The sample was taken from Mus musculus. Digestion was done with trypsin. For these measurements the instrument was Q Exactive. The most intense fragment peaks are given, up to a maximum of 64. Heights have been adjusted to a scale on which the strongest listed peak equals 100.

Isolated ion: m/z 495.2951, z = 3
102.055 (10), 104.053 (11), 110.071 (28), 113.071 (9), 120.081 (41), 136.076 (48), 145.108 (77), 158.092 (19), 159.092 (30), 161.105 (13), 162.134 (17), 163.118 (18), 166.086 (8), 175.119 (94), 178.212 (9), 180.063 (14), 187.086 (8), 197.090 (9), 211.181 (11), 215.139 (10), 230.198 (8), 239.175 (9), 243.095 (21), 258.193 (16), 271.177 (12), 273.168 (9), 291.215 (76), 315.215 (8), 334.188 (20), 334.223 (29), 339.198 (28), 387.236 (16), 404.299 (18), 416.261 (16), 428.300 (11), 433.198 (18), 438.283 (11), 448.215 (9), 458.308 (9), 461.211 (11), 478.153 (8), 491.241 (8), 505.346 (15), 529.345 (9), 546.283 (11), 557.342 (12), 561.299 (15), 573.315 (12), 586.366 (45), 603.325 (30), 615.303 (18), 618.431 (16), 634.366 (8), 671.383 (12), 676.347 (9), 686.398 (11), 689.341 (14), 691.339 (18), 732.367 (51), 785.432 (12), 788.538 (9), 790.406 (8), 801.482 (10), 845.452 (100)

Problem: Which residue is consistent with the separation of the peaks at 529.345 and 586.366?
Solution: The residue mass of glycine (G) is 57.021, which matches the gap of 57.021.

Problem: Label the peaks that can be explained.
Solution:
y1 175.119
y4 458.308
y5 529.345
y6 586.366
b2 315.215
b3 428.300
b4 557.342
b5 671.383
b6 785.432
y1-NH3 158.092
y2-NH3 271.177
imm. E 102.055
tag ion 145.108

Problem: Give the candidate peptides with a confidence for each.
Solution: [iTRAQ4plex]-AVLENNLGAAVLR
Conf.: confident